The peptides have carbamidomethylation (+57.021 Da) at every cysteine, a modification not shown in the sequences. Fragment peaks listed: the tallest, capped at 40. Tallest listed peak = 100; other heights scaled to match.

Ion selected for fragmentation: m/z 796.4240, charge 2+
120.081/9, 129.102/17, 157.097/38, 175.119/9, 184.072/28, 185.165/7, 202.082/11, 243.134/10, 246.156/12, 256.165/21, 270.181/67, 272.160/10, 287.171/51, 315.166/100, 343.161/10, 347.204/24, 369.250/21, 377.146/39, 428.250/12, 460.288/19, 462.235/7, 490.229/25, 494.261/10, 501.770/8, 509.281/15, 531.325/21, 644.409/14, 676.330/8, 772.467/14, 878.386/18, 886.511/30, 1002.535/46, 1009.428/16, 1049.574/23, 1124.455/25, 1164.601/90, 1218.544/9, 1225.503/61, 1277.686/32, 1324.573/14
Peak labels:
y1	175.119
y2	246.156
y3	347.204
y4	460.288
y5	531.325
y6	644.409
y7	772.467
y8	886.511
y9	1049.574
y10	1164.601
y11	1277.686
b2	202.082
b3	315.166
b4	428.250
b2-H2O	184.072
a3	287.171
Best candidate: [Carbamyl]-TGLIDYNQLALTAR [99%]
Chemical formula: C69H114N20O23
Share of listed intensity explained: 49%
Cleavages seen: 12 of 13
Measured neutral mass: 1590.833 Da
Order not fixed by the main ion series: T1-G2

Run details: The sample derives from Homo sapiens. Sample conditions: material: cells; strain: 143B.TK- and its rho0 derivative (mixed); method: SILAC labelling, Q Exactive; silac mix: rho0 cells versus parental 143B.TK- cells. enzyme=trypsin. Fragmentation method: HCD.